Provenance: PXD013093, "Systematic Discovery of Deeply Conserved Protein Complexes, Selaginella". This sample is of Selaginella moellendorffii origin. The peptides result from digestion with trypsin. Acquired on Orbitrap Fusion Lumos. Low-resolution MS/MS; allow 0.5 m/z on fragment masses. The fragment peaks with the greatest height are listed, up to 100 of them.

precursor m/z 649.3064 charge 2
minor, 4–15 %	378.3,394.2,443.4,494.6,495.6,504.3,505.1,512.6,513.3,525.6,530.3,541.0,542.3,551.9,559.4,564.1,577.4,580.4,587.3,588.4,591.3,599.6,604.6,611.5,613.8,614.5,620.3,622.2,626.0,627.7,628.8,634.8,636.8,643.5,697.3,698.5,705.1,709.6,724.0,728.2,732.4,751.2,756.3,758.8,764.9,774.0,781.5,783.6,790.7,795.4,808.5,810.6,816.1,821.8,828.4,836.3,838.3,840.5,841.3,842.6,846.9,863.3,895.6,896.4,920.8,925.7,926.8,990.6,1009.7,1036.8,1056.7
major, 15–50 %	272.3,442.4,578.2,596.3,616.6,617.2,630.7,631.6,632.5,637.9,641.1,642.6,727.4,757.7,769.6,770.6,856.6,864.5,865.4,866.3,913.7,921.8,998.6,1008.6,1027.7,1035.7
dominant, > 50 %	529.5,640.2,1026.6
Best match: FDDYDLSGIPR [99%]
Calculated mass: 1296.5986 Da
Precursor mass error: -0.3 ppm
Share of listed intensity explained: 38%
Order not fixed by the main ion series: F1-D2, G8-I9, P10-R11
Peak assignments: 640.2: prec-H2O 2+ | 1026.6: b9 | 529.5: y5 | 272.3: y2 | 757.7: y7 | 769.6: b6 | 442.4: y4 | 1027.7: b9 M+1 | 642.6: y6 | 1008.6: b9-H2O | 856.6: b7 | 1035.7: y9 | 770.6: b6 M+1 | 1036.8: y9 M+1 | 920.8: y8 | 1009.7: b9-H2O M+1 | 378.3: b3 | 758.8: y7 M+1 | 643.5: y6 M+1 | 443.4: y4 M+1 | 530.3: y5 M+1